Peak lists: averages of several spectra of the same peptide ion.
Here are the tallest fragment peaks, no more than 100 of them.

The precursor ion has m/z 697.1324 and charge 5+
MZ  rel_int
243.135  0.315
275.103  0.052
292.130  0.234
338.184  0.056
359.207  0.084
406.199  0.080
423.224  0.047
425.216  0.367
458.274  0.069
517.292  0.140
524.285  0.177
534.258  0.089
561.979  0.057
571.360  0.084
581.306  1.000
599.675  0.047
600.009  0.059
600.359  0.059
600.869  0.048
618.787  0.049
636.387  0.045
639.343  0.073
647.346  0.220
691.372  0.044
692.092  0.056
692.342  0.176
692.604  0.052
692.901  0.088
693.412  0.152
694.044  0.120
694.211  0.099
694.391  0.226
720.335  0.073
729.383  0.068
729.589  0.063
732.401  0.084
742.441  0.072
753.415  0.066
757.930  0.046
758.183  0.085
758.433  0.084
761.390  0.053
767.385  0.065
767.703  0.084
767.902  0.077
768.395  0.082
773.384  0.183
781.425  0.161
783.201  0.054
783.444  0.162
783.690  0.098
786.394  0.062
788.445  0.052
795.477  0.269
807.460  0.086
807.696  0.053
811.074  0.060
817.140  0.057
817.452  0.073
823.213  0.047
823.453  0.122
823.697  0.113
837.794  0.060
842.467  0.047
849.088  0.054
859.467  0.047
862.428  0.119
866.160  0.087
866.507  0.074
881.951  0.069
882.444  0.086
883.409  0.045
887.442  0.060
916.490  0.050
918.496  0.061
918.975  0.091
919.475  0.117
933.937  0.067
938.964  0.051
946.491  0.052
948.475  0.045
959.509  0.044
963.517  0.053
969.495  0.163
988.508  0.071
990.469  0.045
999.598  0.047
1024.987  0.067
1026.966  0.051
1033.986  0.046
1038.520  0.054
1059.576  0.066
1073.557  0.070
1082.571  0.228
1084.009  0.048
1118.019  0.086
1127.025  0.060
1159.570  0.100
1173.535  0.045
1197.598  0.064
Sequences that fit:
- LEYQWTN(deam)N(deam)IGDAHTIGTRPDN(deam)GMLSLGVSYR (prob. 99%)
Formula: C151H229N41O52S; Protein: Outer membrane protein A (ompA, P0A910); Residues: 160-190
Matched peaks: b2 (243.135); y2 (338.184); b3 (406.199); y3 (425.216); y4 (524.285); b4 (534.258); y5 (581.306); a5 (692.342); y6 (694.391); b5 (720.335); y22(3+) (773.384); y7 (781.425); y23(3+) (811.074); y16(2+) (862.428); y17(2+) (918.975); y17(2+) M+1 (919.475); y18(2+) (969.495); y10 (1082.571); y22(2+) (1159.570); y11 (1197.598)

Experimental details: The sample derives from Escherichia coli. Peptides were fragmented with HCD.